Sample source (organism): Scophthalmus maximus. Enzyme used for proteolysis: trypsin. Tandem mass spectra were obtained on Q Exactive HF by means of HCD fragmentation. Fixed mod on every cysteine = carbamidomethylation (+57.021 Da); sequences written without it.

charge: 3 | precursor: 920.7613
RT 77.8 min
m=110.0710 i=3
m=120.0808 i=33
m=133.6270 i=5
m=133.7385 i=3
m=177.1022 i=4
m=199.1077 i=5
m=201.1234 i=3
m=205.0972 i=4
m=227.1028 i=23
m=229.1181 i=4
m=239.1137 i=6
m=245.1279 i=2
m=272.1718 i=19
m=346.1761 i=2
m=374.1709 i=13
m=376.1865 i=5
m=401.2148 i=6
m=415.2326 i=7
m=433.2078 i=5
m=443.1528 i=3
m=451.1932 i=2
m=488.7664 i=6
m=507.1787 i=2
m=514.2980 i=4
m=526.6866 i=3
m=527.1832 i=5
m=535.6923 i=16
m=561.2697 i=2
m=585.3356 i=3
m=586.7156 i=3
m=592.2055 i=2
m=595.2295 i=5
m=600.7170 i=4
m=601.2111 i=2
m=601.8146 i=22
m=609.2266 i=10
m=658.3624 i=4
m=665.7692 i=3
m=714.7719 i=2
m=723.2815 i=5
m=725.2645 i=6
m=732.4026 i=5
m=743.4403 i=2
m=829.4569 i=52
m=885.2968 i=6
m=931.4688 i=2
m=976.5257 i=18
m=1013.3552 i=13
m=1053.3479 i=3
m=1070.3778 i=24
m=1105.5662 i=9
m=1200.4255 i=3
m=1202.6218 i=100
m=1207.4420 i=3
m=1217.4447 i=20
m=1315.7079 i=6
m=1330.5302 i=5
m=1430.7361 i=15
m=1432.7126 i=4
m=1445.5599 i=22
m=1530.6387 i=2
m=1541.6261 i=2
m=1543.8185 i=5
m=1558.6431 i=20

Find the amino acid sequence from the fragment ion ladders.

The precursor appears at m/z 920.7613 with charge 3+; its neutral mass is 2759.262 Da.

For the y series, read from the C-terminus and start from water plus a proton (19.018):
y2 272.1718: +253.1540 = possibly P + R (order not shown)
y3 401.2148: +129.0430 = E
y4 514.2980: +113.0832 = L/I
y5 585.3356: +71.0376 = A
y6 732.4026: +147.0670 = F
y7 829.4569: +97.0543 = P
y8 976.5257: +147.0688 = F
y9 1105.5662: +129.0405 = E
y10 1202.6218: +97.0556 = P
y11 1315.7079: +113.0861 = L/I
y12 1430.7361: +115.0282 = D
y13 1543.8185: +113.0824 = L/I
From the end of the y ladder to the whole peptide (MH+): 1216.45 = an open gap

Stepping through the b ions from the N-terminus, beginning from a proton (1.007):
b2 239.1137: +238.1064 = possibly H + T (order not shown)
b4 451.1932: +212.0795 = possibly D + P (order not shown)
b6 725.2645: +274.0713 = possibly C(+57.02) + N (order not shown)
b7 885.2968: +160.0323 = C(+57.02)
b8 1013.3552: +128.0584 = Q
b9 1070.3778: +57.0226 = G
b10 1217.4447: +147.0669 = F
b11 1330.5302: +113.0855 = L/I
b12 1445.5599: +115.0297 = D
b13 1558.6431: +113.0832 = L/I

Together the steps give {238.1064}{212.0795}{274.0713}CQGFLDLPEFPFALE{253.1540}, with each open stretch written as its mass. L is written for L/I.

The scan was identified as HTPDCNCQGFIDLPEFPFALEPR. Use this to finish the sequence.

The gap of 238.1064 is HT, calculated 238.107.
The gap of 212.0795 is PD, calculated 212.080.
The gap of 274.0713 is C[+57.0215]N, calculated 274.074.
The gap of 253.1540 is PR, calculated 253.154.
Its calculated mass is 2759.247 Da, and the precursor gives 2759.262.

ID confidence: very strong
Marked peaks: 110.0710 is immonium H, 120.0808 is immonium F, 177.1022 is int. GF-CO, 199.1077 is int. TP, 201.1234 is int. ID-CO, 205.0972 is int. GF, 227.1028 is int. PE, 229.1181 is int. ID, 239.1137 is b2, 245.1279 is int. FP, 272.1718 is y2, 374.1709 is int. PEF, 376.1865 is int. FID, 401.2148 is y3, 415.2326 is y7++, 433.2078 is int. GFID, 443.1528 is b7++, 451.1932 is b4, 488.7664 is y8++, 507.1787 is b8++, 514.2980 is y4, 526.6866 is b9-H2O++, 527.1832 is b9-NH3++, 535.6923 is b9++, 585.3356 is y5, 600.7170 is b10-NH3++, 601.8146 is y10++, 609.2266 is b10++, 658.3624 is y11++, 665.7692 is b11++, 714.7719 is b12-NH3++, 723.2815 is b12++, 725.2645 is b6, 732.4026 is y6, 829.4569 is y7, 885.2968 is b7, 976.5257 is y8, 1013.3552 is b8, 1053.3479 is b9-NH3, 1070.3778 is b9, 1105.5662 is y9, 1200.4255 is b10-NH3, 1202.6218 is y10, 1217.4447 is b10, 1315.7079 is y11, 1330.5302 is b11, 1430.7361 is y12, 1445.5599 is b12, 1530.6387 is a13, 1541.6261 is b13-NH3, 1543.8185 is y13, 1558.6431 is b13